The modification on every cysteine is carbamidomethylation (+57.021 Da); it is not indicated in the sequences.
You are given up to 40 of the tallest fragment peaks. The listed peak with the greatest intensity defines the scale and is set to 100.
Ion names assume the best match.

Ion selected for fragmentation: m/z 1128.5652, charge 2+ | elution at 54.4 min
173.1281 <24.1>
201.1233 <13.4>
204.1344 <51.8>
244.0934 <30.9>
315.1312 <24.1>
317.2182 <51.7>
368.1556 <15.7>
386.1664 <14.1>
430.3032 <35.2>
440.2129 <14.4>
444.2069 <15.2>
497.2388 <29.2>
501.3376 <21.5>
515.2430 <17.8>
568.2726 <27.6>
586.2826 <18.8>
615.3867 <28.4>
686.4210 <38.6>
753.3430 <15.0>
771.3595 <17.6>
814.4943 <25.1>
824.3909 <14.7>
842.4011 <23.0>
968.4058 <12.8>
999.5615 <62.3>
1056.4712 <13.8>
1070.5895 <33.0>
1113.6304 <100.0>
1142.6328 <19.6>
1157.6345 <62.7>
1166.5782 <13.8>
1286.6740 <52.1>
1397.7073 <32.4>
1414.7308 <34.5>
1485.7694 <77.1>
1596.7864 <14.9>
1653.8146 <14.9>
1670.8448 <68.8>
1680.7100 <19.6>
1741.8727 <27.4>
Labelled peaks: 204.1344 y2+ +GK, 317.2182 y3+ +L, 430.3032 y4+ +L, 501.3376 y5+ +A, 615.3867 y6+ +N, 686.4210 y7+ +A, 999.5615 y10+ +GQQ, 1070.5895 y11+ +A, 1157.6345 y12+ +S, 1286.6740 y13+ +E, 1414.7308 y14+ +Q, 1485.7694 y15+ +A, 1670.8448 y17+ +GQ, 1741.8727 y18+ +A, 201.1233 b2+ +TV, 444.2069 b4+ +QD, 515.2430 b5+ +A, 586.2826 b6+ +A, 771.3595 b8+ +GQ, 842.4011 b9+ +A, 1397.7073 y14-NH3+, 1596.7864 y16-NH3+, 1653.8146 y17-NH3+, 497.2388 b5-H2O+, 568.2726 b6-H2O+, 753.3430 b8-H2O+, 824.3909 b9-H2O+, 173.1281 a2+, 244.0934 internal QD, 315.1312 internal QDA, 386.1664 internal QDAA
Proposed peptides:
  TVQDAAGQAQESAGQQANALLGK - 0.99
PTMs: none
Calculated mass: 2255.1142 Da
Mass error: +0.7 ppm

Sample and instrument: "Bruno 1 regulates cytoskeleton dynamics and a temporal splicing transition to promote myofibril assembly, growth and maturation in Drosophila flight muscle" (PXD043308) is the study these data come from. Species: Drosophila melanogaster. The study examines how the CELF family RNA-binding protein Bruno 1 (Bru1) controls myofibril assembly, growth and maturation and a developmental splicing transition in Drosophila indirect flight muscle. Whole-proteome label-free mass spectrometry compared control (w1118) and bru1 mutant (bru1M2) flight muscle at 72 h after puparium formation and in 1-day adults, with 4 biological replicates per genotype, alongside mRNA-Seq. Sample conditions: material: flight muscle. The proteins underwent trypsin digestion. Fragment spectra were generated by HCD and measured on Q Exactive HF.